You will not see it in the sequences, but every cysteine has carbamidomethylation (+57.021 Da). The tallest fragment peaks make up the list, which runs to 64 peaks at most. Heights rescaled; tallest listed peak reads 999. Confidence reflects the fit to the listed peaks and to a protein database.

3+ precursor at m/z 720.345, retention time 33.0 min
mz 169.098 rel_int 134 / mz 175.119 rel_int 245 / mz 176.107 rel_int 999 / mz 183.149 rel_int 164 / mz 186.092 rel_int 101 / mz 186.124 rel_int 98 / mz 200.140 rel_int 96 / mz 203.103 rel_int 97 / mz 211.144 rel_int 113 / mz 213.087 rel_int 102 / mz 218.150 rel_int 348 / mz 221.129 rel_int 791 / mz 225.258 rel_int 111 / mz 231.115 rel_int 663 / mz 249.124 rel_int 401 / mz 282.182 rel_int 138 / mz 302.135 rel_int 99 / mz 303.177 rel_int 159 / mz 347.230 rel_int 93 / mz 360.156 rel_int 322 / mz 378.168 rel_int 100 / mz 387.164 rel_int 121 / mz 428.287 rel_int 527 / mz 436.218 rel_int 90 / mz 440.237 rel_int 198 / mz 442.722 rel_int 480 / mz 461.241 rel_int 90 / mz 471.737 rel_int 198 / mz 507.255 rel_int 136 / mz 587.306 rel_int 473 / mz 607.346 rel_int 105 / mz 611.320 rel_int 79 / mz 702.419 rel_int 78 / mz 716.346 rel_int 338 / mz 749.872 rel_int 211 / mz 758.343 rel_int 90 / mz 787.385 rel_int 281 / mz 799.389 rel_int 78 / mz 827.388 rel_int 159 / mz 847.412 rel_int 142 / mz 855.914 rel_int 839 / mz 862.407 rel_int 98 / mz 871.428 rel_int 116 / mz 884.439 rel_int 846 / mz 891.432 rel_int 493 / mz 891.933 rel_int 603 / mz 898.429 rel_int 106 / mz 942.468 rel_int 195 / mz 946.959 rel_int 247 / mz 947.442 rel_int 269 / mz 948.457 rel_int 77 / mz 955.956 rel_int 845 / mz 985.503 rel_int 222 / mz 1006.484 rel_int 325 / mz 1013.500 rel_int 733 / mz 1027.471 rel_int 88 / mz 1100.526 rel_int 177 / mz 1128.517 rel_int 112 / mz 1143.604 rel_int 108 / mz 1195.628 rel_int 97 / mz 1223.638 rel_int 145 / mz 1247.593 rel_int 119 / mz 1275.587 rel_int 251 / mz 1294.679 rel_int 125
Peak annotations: y(1)+ +R at 175.119, y(2)+ +Q at 303.177, y(3)+ +H at 440.237, y(4)+ +F at 587.306, y(5)+ +E at 716.346, y(6)+ +A at 787.385, y(7)+ +P at 884.439, y(7)++ at 442.722, y(9)+ +SE at 1100.526, y(12)++ +RLE at 749.872, y(14)++ +PD at 855.914, y(15)++ +A at 891.432, y(16)++ +E at 955.956, y(17)++ +T at 1006.484, b(2)+ +FT at 249.124, b(3)+ +E at 378.168, b(11)+ at 1275.587, y(16)-H2O++ at 946.959, y(16)-NH3++ at 947.442, b(2)-H2O+ at 231.115, b(3)-H2O+ at 360.156, a(2)+ at 221.129, a(11)+ at 1247.593, internal AP at 169.098, internal PD at 213.087, internal TEA at 302.135, internal PDRLE at 611.320, y(15)++ iso1 at 891.933
Best hit: FTEAPDRLESEPAEFHQR
P(correct): 99%
Alternative assignments: none
PTMs: none
Monoisotopic mass: 2158.0079 Da
Explained intensity: 61%
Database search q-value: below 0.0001
Taxon: Streptomyces peucetius

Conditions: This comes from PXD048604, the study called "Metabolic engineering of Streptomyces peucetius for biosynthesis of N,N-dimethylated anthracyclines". The analysed material came from Streptomyces peucetius subsp. caesius. Peptides were generated by digestion with trypsin. Spectra were recorded on Q Exactive HF using HCD fragmentation.